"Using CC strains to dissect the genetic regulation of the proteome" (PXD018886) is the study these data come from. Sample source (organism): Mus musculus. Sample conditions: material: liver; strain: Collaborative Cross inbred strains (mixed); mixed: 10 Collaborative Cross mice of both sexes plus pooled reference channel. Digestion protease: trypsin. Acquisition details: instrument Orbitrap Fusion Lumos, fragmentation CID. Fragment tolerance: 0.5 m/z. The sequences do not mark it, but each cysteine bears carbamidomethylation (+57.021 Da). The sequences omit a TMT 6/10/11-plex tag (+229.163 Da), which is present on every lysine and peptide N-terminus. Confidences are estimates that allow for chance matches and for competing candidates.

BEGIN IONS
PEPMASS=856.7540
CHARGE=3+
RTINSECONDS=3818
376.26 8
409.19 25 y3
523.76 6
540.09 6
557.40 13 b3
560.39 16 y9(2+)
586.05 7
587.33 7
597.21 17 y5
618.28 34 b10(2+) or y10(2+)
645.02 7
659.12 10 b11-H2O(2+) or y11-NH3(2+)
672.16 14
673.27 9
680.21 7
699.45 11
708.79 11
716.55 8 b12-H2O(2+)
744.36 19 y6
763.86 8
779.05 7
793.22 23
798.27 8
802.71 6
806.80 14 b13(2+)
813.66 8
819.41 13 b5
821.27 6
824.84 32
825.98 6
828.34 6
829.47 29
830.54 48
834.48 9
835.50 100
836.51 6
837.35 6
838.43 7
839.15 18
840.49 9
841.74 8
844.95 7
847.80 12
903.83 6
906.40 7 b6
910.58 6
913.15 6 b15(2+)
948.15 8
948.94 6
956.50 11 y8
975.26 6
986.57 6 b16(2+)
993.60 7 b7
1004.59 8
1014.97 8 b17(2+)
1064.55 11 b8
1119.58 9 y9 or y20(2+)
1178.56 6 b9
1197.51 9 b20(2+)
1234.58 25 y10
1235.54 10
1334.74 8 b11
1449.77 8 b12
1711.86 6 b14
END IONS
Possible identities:
* TIIDM(+15.99)SSANGVDYVIM(+15.99)GMPHR, probability 0.98
Mods: oxidation on M5 and oxidation on M16 | Error: +0.6 ppm | Bonds covered: 15 of 20 | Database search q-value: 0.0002 | Observed mass: 2567.240 Da | Order taken from the database: T1-I3, D4-M5, G10-V11, P19-H20